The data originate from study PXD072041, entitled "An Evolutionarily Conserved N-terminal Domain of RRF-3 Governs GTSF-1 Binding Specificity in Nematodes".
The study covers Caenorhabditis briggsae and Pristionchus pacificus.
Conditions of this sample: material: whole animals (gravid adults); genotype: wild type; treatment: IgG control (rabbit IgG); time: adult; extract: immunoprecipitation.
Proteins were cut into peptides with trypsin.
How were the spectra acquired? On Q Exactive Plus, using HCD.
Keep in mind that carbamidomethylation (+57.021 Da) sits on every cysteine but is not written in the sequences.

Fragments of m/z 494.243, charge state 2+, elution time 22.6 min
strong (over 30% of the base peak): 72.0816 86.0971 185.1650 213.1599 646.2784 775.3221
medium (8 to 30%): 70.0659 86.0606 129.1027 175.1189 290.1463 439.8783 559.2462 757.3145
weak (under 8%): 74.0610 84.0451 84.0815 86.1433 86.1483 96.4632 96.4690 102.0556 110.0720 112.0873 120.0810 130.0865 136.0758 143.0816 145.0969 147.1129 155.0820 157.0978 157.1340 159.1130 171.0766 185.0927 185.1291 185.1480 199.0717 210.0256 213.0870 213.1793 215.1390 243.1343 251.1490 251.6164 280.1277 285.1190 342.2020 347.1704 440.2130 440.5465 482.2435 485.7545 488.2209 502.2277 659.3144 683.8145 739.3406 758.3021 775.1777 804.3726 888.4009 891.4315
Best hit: VIESGPDDR [99%]
Calculated mass: 986.4669 Da; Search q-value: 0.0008; Protein match: legumain (WBGene00304833, A0A8R1Z6K3); Precursor neutral mass: 986.471 Da; Order taken from the database: P6-D7
Peak assignments: 175.1189: y1 | 290.1463: y2 | 502.2277: y4 | 251.6164: y4(2+) | 559.2462: y5 | 280.1277: y5(2+) | 646.2784: y6 | 775.3221: y7 | 888.4009: y8 | 213.1599: b2 | 342.2020: b3 | 757.3145: y7-18 | 758.3021: y7-17 | 185.1650: a2 | 155.0820: internal GP | 185.0927: internal PD-28 | 213.0870: internal PD | 215.1390: internal IE-28 | 243.1343: internal IE | 70.0659: imm P | 72.0816: imm V | 84.0451: imm E-18 | 86.0971: imm L/I | 102.0556: imm E | 112.0873: imm R-17